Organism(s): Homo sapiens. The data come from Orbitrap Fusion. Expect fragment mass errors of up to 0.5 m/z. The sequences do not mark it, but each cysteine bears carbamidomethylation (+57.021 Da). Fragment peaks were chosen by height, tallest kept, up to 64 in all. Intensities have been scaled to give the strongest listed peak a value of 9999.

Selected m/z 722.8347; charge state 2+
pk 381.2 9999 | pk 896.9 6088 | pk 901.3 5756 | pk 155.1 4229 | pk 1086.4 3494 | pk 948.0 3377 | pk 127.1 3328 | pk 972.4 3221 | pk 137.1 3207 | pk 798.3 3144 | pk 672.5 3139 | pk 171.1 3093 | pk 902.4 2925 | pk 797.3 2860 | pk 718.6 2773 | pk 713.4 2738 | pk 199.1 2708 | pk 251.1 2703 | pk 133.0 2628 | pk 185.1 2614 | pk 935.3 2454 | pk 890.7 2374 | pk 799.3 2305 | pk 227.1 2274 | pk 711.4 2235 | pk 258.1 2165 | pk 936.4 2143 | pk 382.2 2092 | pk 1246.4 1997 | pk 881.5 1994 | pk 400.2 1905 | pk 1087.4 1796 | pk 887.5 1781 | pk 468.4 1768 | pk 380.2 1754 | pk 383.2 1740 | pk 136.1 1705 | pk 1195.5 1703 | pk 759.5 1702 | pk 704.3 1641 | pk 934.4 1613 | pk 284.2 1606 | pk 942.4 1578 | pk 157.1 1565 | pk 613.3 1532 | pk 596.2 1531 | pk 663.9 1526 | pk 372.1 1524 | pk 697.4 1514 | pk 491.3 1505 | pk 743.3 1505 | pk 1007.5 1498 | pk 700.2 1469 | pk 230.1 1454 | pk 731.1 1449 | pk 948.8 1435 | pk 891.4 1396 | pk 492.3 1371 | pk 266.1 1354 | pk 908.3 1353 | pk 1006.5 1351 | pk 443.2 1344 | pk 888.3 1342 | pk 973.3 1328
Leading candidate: TPCNAGTFSQPEK(+8.01) (prob. 0.99)
Mods: a heavy SILAC label on K13
Theoretical neutral mass: 1443.6544 Da
Matched intensity: 39%
Backbone bonds with an ion: 10 of 12
Source protein: Mitotic checkpoint protein BUB3 (BUB3, O43684)
Protein's organism: Homo sapiens
Observed mass: 1443.655 Da
Fragment matches: {"137.1": "y1-H2O", "155.1": "y1", "171.1": "a2", "199.1": "b2", "266.1": "y2-H2O", "284.2": "y2", "372.1": "y6(2+)", "381.2": "y3", "382.2": "y3+i", "596.2": "y5", "672.5": "y12(2+)", "743.3": "y6", "901.3": "y8", "902.4": "y8+i", "908.3": "a9", "972.4": "y9", "973.3": "y9+i", "1086.4": "y10", "1087.4": "y10+i", "1246.4": "y11"}